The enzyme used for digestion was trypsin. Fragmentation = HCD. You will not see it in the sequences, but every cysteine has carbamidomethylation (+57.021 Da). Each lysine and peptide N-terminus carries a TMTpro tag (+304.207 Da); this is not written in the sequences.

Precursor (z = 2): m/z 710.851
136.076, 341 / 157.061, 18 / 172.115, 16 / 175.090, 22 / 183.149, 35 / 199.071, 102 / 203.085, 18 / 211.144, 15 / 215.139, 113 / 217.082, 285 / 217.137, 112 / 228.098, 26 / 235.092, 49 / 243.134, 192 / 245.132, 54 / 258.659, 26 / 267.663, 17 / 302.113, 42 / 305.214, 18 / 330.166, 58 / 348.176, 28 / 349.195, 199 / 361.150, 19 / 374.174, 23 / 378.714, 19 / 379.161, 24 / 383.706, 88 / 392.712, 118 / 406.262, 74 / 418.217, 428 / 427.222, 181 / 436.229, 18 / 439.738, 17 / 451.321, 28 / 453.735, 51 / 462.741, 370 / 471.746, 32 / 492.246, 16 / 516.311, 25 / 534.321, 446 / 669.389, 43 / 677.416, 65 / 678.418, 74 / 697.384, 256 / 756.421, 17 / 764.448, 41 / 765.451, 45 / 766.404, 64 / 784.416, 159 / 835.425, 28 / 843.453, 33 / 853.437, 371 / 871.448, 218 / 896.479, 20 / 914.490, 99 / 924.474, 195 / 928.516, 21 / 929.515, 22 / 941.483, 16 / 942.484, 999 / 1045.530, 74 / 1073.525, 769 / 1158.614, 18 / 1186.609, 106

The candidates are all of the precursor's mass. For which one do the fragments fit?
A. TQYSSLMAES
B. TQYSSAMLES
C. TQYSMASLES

B = TQYSSAMLES.

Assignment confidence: 0.99
Peak assignments: 136.08 [immonium Y], 175.09 [int. AM-CO], 203.09 [int. AM], 215.14 [int. LE-CO], 217.08 [y2-H2O], 217.14 [int. ML-CO], 235.09 [y2], 243.13 [int. LE], 245.13 [int. ML], 305.21 [tag ion], 330.17 [y3-H2O], 348.18 [y3], 361.15 [int. QYS-H2O], 374.17 [int. MLE], 379.16 [int. QYS], 406.26 [b1], 516.31 [b2-H2O], 534.32 [b2], 669.39 [a3], 697.38 [b3], 756.42 [a4], 766.40 [b4-H2O], 784.42 [b4], 843.45 [a5], 853.44 [b5-H2O], 871.45 [b5], 914.49 [a6], 924.47 [b6-H2O], 942.48 [b6], 1045.53 [a7], 1073.53 [b7], 1158.61 [a8], 1186.61 [b8]